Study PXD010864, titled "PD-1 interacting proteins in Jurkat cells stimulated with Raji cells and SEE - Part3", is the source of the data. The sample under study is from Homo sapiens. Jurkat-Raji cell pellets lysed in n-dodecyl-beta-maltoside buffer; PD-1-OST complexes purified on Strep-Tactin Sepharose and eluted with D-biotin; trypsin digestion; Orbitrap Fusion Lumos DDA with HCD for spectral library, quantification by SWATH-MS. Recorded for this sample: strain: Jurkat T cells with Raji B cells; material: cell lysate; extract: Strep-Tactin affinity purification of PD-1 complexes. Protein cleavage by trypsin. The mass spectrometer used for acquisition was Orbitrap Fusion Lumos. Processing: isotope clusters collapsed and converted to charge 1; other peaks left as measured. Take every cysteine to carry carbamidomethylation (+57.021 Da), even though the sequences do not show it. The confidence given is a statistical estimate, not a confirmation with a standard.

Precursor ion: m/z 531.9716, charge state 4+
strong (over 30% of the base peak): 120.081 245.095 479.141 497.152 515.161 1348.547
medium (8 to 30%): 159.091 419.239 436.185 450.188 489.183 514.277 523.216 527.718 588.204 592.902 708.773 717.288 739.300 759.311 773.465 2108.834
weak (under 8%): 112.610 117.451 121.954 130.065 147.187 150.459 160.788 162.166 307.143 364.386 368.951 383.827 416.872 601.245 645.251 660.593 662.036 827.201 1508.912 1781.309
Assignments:
307.143 y2 +CK
436.185 y3 +E
601.245 y9²⁺
1348.547 y10 +F
739.300 y11²⁺ +E
759.311 b6-H2O
527.718 parent-NH3⁴⁺
120.081 immonium F
159.091 immonium W
Putative peptide: QGFWEEFETLQQQECK plus a calcium ion in place of two protons (+37.947 Da), site not determined
Confidence: 0.40
Other contenders: anything else - 0.60